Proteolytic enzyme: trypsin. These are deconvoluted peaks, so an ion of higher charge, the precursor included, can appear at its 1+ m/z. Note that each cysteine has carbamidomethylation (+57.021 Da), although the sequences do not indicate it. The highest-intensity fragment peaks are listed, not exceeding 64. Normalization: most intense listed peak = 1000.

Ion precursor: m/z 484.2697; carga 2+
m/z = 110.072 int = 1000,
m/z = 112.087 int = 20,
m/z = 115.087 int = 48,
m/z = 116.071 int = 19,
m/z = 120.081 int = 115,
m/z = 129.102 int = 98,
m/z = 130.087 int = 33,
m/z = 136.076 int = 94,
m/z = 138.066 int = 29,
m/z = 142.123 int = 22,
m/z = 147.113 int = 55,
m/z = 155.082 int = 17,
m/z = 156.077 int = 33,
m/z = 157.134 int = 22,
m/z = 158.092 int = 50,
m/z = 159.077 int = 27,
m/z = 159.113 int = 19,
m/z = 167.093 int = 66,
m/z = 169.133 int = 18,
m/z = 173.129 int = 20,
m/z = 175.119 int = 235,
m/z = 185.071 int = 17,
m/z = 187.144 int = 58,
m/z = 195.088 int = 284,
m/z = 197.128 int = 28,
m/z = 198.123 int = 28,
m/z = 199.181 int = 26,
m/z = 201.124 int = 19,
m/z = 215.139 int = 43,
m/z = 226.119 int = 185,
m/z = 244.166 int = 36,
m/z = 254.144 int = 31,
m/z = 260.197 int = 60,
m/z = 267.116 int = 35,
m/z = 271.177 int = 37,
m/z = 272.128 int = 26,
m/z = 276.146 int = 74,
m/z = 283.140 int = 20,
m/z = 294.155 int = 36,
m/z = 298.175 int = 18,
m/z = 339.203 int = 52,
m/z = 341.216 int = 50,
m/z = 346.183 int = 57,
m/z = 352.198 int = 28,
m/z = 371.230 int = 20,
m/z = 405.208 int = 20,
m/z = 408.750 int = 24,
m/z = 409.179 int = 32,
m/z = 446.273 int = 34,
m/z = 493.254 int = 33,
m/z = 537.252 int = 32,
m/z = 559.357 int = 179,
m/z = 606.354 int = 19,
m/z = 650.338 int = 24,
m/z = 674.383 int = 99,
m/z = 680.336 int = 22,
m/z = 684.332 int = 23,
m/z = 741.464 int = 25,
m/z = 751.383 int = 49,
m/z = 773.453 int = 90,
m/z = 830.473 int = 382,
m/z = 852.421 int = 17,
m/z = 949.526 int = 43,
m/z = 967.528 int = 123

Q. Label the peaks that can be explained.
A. y1 at 175.119, y4 at 446.273, y5 at 559.357, y6 at 674.383, y7 at 773.453, y8 at 830.473, b2 at 195.088, b3 at 294.155, b4 at 409.179, b7 at 680.336, y1-NH3 at 158.092, y2-NH3 at 271.177, b3-H2O at 276.146, a2 at 167.093, parent at 967.528, int(SA) at 159.077, int(LS-CO) at 173.129, int(LS) at 201.124, imm. H at 110.072, imm. R-NH3 at 112.087

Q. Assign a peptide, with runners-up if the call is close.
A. HGVDLSALR
Assignment confidence: near certain

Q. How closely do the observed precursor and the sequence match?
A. The m/z should be 484.2696 in theory, so the error is +0.2 ppm.

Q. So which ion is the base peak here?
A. You are looking at imm. H at m/z 110.072, which corresponds to the immonium ion of histidine.

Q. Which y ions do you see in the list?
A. y1, y4, y5, y6, y7 and y8.